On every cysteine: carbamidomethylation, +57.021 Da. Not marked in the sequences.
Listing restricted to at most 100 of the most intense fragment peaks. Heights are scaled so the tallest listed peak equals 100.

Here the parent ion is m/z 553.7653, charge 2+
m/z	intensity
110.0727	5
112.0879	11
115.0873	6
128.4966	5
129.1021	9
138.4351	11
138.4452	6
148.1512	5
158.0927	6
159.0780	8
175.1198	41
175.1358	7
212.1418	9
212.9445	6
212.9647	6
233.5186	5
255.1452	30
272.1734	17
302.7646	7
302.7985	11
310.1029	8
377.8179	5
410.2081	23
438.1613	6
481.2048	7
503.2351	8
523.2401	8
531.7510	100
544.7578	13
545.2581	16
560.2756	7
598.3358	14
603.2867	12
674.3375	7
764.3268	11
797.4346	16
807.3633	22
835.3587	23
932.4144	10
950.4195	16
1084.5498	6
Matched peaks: y1+ +R at 175.1198, y2+ +P at 272.1734, y6+ at 598.3358, y8+ +QA at 797.4346, y10++ +GE[Cation:Na] at 503.2351, b2+ +TG at 159.0780, b3+ +E[Cation:Na] at 310.1029, b4+ +Q at 438.1613, b8+ at 764.3268, b9+ +A at 835.3587, b10+ +P at 932.4144, y1-NH3+ at 158.0927, y2-NH3+ at 255.1452, a9+ at 807.3633, precursor-H2O++ at 544.7578, precursor-NH3++ at 545.2581, R-NH3 immonium at 112.0879
Peptide: TGEQAPASAPR plus a sodium ion in place of a proton (+21.982 Da), site not determined
Certainty: highly likely, 90%

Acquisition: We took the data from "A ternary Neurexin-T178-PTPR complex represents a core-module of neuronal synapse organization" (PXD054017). Species in the dataset: Mus musculus and Rattus norvegicus. Proteins were proteolysed with trypsin. Fragmentation used: HCD.